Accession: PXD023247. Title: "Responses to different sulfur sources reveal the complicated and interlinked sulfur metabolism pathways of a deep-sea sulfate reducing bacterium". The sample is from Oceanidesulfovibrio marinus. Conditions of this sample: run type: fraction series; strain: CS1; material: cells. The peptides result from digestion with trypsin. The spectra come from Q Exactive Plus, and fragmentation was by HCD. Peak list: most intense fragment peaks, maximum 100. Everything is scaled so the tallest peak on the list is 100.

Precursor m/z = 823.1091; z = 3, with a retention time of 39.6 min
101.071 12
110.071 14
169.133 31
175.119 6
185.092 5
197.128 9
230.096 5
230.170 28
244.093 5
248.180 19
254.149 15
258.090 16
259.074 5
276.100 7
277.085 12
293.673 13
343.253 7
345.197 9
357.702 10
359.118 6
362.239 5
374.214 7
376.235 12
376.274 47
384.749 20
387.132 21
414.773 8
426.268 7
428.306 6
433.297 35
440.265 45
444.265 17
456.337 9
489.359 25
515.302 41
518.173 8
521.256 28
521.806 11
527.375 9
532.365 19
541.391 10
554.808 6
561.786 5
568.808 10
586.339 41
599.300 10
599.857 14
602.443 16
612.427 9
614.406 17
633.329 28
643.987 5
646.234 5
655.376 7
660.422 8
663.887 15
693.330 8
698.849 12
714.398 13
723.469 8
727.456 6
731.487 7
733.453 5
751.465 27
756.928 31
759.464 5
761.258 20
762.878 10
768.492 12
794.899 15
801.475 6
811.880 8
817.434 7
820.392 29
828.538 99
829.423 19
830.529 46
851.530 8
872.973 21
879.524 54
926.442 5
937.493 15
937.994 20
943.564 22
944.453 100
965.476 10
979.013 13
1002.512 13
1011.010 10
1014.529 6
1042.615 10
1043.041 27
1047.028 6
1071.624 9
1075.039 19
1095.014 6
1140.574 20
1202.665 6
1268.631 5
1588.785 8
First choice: (+229.16)-LLASHQPC(+57.02)EMQDPELLK(+229.16)
Match probability: 99%
Modified residues: a TMT 6/10/11-plex tag on the N-terminus, carbamidomethylation on C8 and a TMT 6/10/11-plex tag on K17 | Chemical formula: C102[13C]8H181N25[15N]2O32S2 | Error: +1.5 ppm | Intensity explained: 41% | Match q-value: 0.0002 | Neutral mass: 2466.305 Da
Assignments: 101.071 [imm(Q)] | 110.071 [imm(H)] | 230.170 [whole tag] | 343.253 [b1] | 376.235 [b5(2+)] | 376.274 [y1] | 387.132 [internal-PC(+57.02)E] | 414.773 [y5(2+)] | 440.265 [b6(2+)] | 456.337 [b2] | 489.359 [y2] | 518.173 [internal-PC(+57.02)EM] | 527.375 [b3] | 568.808 [b8(2+)] | 602.443 [y3] | 614.406 [b4] | 633.329 [b9(2+)] | 646.234 [internal-PC(+57.02)EMQ] | 698.849 [b10(2+)] | 723.469 [a5] | 731.487 [y4] | 733.453 [b5-18] | 751.465 [b5] | 761.258 [internal-PC(+57.02)EMQD] | 762.878 [b11(2+)] | 794.899 [y11(2+)] | 811.880 [b12-17(2+)] | 817.434 [parent-17(3+)] | 820.392 [b12(2+)] | 828.538 [y5] | 851.530 [a6] | 879.524 [b6] | 943.564 [y6] | 1071.624 [y7] | 1202.665 [y8] | 1588.785 [y11]